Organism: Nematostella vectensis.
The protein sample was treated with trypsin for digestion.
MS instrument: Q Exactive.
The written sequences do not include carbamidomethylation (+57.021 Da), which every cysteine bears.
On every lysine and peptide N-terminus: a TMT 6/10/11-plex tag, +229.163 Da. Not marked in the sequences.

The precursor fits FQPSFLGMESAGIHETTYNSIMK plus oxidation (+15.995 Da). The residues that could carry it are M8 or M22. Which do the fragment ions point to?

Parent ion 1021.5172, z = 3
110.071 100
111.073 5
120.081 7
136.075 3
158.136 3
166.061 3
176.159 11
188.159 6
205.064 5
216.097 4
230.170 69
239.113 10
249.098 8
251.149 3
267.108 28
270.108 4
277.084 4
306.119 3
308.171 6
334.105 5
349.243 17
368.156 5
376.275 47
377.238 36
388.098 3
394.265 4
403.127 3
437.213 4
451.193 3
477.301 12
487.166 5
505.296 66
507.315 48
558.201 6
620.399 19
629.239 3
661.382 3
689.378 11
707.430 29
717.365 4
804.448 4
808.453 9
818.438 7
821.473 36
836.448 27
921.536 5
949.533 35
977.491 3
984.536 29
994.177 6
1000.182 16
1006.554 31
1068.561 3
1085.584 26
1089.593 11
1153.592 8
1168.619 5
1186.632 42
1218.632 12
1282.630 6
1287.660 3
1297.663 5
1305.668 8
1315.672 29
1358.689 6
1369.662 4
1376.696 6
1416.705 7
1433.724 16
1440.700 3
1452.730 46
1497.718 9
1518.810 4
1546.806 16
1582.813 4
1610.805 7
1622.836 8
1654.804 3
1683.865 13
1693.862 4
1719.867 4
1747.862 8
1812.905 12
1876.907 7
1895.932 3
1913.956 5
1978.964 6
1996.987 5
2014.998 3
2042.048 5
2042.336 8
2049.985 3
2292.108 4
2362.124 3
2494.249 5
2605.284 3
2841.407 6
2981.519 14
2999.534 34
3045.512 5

The site is M8, and the peptide is written FQPSFLGM[Oxidation]ESAGIHETTYNSIMK. Ion evidence (y2+ at 507.315, y8+ at 1186.632 and y10+ at 1452.730) fits M8, not M22.

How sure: very high, 99%
Peak labels: imm H 110.071, imm H M+1 111.073, imm F 120.081, imm Y 136.075, internal-GM[Oxidation] 205.064, internal-SAG 216.097, intact tag 230.170, internal-HE-CO 239.113, internal-HE-H2O 249.098, internal-IH 251.149, internal-HE 267.108, internal-M[Oxidation]E 277.084, internal-GIH 308.171, internal-GM[Oxidation]E 334.105, a1+ 349.243, internal-HET 368.156, y1+ 376.275, b1+ 377.238, internal-GIHE 437.213, a2+ 477.301, b2+ 505.296, y2+ 507.315, y3+ 620.399, a4+ 661.382, b4+ 689.378, y4+ 707.430, y5-NH3+ 804.448, a5+ 808.453, b5-H2O+ 818.438, y5+ 821.473, b5+ 836.448, a6+ 921.536, b6+ 949.533, y6+ 984.536, precursor-CH4SO+++ 1000.182, b7+ 1006.554, y7-NH3+ 1068.561, y7+ 1085.584, b8-CH4SO+ 1089.593, b8+ 1153.592, y8-H2O+ 1168.619, y8+ 1186.632, b9-CH4SO+ 1218.632, b9+ 1282.630, y9-H2O+ 1297.663, b10-CH4SO+ 1305.668, y9+ 1315.672, b10+ 1369.662, b11-CH4SO+ 1376.696, b12-CH4SO+ 1433.724, b11+ 1440.700, y10+ 1452.730, b12+ 1497.718, b13-CH4SO+ 1546.806, a13+ 1582.813, b13+ 1610.805, y12+ 1622.836, b14-CH4SO+ 1683.865, y13+ 1693.862, a14+ 1719.867, b14+ 1747.862, b15-CH4SO+ 1812.905, b15+ 1876.907, b16-CH4SO+ 1913.956, b17-CH4SO+ 2014.998, b19-CH4SO+ 2292.108, y21-CH4SO+ 2494.249